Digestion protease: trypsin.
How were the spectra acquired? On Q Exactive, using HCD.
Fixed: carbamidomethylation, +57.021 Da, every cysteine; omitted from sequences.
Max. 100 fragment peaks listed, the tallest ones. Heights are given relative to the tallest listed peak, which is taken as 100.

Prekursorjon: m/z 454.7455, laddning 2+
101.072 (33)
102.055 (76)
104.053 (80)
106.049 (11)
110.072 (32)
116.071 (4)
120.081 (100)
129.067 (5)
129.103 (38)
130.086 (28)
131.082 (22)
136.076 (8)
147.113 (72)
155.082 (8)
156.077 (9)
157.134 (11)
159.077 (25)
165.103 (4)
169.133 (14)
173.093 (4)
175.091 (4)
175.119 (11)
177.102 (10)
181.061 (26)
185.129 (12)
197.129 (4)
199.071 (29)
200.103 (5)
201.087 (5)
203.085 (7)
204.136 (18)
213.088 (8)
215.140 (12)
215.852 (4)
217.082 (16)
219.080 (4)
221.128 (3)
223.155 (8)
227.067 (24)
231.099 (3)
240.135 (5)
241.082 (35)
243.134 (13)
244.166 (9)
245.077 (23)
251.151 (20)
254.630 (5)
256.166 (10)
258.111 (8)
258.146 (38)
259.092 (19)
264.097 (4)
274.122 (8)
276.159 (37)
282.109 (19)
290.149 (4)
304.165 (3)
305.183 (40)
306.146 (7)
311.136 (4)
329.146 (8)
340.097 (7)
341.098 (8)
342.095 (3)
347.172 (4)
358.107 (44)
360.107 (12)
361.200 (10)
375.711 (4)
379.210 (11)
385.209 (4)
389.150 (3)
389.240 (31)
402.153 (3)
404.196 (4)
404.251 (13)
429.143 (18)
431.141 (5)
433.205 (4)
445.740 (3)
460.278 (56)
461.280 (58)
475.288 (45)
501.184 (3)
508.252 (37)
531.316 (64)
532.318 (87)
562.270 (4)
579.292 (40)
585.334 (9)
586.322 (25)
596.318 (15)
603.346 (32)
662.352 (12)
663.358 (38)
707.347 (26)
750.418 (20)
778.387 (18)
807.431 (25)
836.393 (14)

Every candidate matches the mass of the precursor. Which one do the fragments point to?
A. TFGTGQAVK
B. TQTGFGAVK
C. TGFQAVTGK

The peptide is TGFQAVTGK (C). Matching b and y ions: 4 for A, 2 for B and 11 for C.

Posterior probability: 0.99
Assigned peaks:
101.072 → imm(Q)
120.081 → imm(F)
129.103 → y1-H2O
130.086 → y1-NH3
131.082 → a2
147.113 → y1
159.077 → b2
204.136 → y2
240.135 → int(VTG-H2O)
258.146 → int(VTG)
305.183 → y3
306.146 → b3
347.172 → int(FQA)
375.711 → y7²⁺
404.196 → int(GFQA)
404.251 → y4
445.740 → precursor-H2O²⁺
475.288 → y5
585.334 → y6-H2O
586.322 → y6-NH3
603.346 → y6
750.418 → y7
807.431 → y8